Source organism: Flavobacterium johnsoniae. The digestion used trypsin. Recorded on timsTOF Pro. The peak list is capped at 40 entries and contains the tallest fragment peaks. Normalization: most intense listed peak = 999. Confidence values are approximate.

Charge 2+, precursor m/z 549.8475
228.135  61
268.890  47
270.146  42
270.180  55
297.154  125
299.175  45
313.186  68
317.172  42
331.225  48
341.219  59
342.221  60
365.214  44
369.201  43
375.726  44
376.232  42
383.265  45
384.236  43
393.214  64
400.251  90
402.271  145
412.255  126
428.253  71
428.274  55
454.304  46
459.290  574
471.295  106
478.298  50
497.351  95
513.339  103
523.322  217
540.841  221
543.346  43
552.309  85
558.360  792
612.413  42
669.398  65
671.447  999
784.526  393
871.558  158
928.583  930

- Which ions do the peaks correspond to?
  402.27 -> y4; 459.29 -> y5; 558.36 -> y6; 671.45 -> y7; 784.53 -> y8; 871.56 -> y9; 928.58 -> y10; 228.14 -> b3; 428.25 -> b5; 297.15 -> b4-18; 523.32 -> b6-18; 540.84 -> precursor-18^2; 270.18 -> int(LVG); 313.19 -> int(GAAL); 341.22 -> int(LVGA); 383.27 -> int(LLVG)

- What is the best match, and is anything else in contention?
  GIGSLLVGAALK - very high

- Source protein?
  PrgI family protein (SAMN05444388_11241, A0A1M5TU18), residues 33 to 44.

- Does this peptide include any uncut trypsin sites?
  Zero missed sites.

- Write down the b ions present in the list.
  b3 and b5.

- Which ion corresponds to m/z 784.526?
  The ion y8 gives the peak at m/z 784.526; it corresponds to the last 8 residues (LLVGAALK), charge 1+.